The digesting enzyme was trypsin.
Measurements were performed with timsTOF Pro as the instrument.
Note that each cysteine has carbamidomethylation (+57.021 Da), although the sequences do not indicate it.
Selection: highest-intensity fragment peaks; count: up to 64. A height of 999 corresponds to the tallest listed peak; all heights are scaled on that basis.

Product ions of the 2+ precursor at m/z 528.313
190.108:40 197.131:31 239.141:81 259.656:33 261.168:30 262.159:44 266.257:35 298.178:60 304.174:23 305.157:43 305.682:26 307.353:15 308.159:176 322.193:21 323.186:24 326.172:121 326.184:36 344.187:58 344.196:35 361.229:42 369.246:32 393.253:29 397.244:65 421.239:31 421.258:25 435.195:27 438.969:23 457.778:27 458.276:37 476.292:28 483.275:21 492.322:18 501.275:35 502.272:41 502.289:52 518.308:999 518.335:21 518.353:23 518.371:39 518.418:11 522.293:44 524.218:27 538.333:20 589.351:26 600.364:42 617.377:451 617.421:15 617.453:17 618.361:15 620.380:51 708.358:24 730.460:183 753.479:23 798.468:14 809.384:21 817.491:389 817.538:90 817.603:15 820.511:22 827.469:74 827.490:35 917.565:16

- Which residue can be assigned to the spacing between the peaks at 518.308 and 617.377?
  Spacing 99.069 -> valine (V), residue mass 99.068.

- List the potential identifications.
  (fo)-IPSIVFPVR (prob. 85%)

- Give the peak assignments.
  [(239.141, "b2"), (259.656, "y4++"), (298.178, "a3"), (308.159, "b3-H2O"), (326.172, "b3"), (344.196, "int VFP"), (397.244, "int PSIV"), (421.239, "b4-H2O"), (457.778, "y8++"), (501.275, "y4-NH3"), (518.308, "y4"), (538.333, "b5"), (617.377, "y5"), (730.460, "y6"), (817.491, "y7")]